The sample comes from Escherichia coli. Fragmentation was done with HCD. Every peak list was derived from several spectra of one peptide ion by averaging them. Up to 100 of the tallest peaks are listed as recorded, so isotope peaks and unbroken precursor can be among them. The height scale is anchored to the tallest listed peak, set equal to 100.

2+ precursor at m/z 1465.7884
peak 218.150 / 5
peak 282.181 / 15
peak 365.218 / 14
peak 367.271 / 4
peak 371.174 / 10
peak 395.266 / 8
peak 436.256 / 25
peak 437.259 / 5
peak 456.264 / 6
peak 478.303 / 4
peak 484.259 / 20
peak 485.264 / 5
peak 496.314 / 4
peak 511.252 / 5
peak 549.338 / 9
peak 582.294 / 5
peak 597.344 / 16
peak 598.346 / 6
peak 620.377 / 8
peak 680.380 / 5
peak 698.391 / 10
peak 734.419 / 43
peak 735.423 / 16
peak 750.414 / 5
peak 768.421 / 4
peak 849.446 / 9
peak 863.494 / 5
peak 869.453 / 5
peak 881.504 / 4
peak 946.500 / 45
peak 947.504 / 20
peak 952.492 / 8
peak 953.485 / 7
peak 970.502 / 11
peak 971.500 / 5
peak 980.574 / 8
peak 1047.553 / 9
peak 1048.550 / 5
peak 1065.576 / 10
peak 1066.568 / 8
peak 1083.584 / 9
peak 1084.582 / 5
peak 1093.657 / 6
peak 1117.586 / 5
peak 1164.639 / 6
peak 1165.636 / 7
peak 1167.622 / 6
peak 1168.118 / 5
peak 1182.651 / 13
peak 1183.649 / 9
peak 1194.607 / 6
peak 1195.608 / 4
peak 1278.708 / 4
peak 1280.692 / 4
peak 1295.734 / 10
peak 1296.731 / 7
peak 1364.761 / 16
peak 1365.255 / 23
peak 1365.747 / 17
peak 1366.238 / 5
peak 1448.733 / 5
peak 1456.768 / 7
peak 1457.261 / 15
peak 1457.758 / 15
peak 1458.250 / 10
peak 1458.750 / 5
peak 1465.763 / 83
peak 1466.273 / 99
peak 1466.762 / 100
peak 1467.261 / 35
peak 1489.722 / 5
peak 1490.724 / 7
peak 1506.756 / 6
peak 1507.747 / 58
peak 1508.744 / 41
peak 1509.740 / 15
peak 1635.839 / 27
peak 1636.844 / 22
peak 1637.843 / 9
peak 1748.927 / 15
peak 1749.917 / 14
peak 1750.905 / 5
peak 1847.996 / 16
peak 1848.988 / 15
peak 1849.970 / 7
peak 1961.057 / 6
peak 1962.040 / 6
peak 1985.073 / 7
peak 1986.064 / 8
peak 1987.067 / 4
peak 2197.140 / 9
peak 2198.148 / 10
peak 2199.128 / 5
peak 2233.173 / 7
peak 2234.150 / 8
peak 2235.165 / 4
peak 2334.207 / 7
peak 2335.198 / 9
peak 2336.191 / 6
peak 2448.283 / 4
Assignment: MAPALLTGNTIVIKPSEFTPN(+0.98)NAIAFAK - 0.95
Modifications: deamidation on N21
Elemental formula: C134H216N32O39S
Calculated mass: 2929.5623 Da
Intensity explained: 71%
Protein match: Lactaldehyde dehydrogenase (aldA, P25553)
Peak assignments: 218.150 y(2), 365.218 y(3), 436.256 y(4), 549.338 y(5), 620.377 y(6), 734.419 y(7), 849.446 y(8), 946.500 y(9), 1047.553 y(10), 1194.607 y(11), 1507.747 y(14), 1635.839 y(15), 1748.927 y(16), 1847.996 y(17), 1961.057 y(18), 2233.173 y(21), 2334.207 y(22), 1167.622 y(22) 2+, 1280.692 y(24) 2+, 1364.761 y(26) 2+, 371.174 b(4), 484.259 b(5), 597.344 b(6), 698.391 b(7), 869.453 b(9), 970.502 b(10), 1083.584 b(11), 1182.651 b(12), 1295.734 b(13), 1985.073 b(19), 2197.140 b(21), 1489.722 y(14)-H2O, 1490.724 y(14)-NH3, 680.380 b(7)-H2O, 952.492 b(10)-H2O, 1065.576 b(11)-H2O, 1164.639 b(12)-H2O, 1165.636 b(12)-NH3, 1278.708 b(13)-NH3, 456.264 a(5), 1456.768 p-H2O 2+, 1457.261 p-NH3 2+, 282.181 int(PAL), 395.266 int(PALL), 496.314 int(PALLT), 511.252 int(PN(+0.98)NAI), 582.294 int(PN(+0.98)NAIA), 437.259 y(4) 13C, 485.264 b(5) 13C, 598.346 b(6) 13C, 735.423 y(7) 13C, 947.504 y(9) 13C, 953.485 b(10)-H2O 13C, 971.500 b(10) 13C, 1048.550 y(10) 13C, 1066.568 b(11)-H2O 13C, 1084.582 b(11) 13C, 1168.118 y(22) 2+ 13C, 1183.649 b(12) 13C, 1195.608 y(11) 13C, 1296.731 b(13) 13C, 1365.255 y(26) 2+ 13C, 1365.747 y(26) 2+ 13C2, 1366.238 y(26) 2+ 13C3, 1457.758 p-NH3 2+ 13C, 1458.250 p-NH3 2+ 13C2, 1458.750 p-NH3 2+ 13C3, 1508.744 y(14) 13C, 1509.740 y(14) 13C2, 1636.844 y(15) 13C, 1637.843 y(15) 13C2, 1749.917 y(16) 13C, 1750.905 y(16) 13C2, 1848.988 y(17) 13C, 1849.970 y(17) 13C2, 1962.040 y(18) 13C, 1986.064 b(19) 13C, 1987.067 b(19) 13C2, 2198.148 b(21) 13C, 2199.128 b(21) 13C2, 2234.150 y(21) 13C, 2235.165 y(21) 13C2, 2335.198 y(22) 13C, 2336.191 y(22) 13C2